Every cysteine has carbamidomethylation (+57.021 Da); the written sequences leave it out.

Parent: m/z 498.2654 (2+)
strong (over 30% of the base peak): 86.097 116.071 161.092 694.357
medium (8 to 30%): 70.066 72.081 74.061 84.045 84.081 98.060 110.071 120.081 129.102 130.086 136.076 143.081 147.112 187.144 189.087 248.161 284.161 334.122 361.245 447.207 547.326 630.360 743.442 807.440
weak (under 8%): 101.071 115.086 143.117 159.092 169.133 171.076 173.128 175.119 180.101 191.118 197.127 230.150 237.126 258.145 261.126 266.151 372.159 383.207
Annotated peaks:
147.112 → y1 +K
248.161 → y2 +T
361.245 → y3 +L
547.326 → y4 +W
694.357 → y5 +M[Oxidation]
807.440 → y6 +I
189.087 → b2 +ST
129.102 → y1-18
130.086 → y1-17
230.150 → y2-18
630.360 → y5-64
743.442 → y6-64
171.076 → b2-18
284.161 → b3-18
161.092 → a2
261.126 → int(IM[Oxidation])
334.122 → int(M[Oxidation]W)
447.207 → int(IM[Oxidation]W)
74.061 → imm. T
84.081 → imm. K-17
86.097 → imm. L/I
159.092 → imm. W
Leading candidate: STIM[Oxidation]WLTK
Conf.: secure
Also possible: n/a
Modified residues: oxidation on M4 | Calculated monoisotopic mass: 994.5158 Da | Bond coverage: 6 of 7 | Order taken from the database: S1-T2

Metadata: Protease for the digest: trypsin. These spectra were measured on Q Exactive Plus.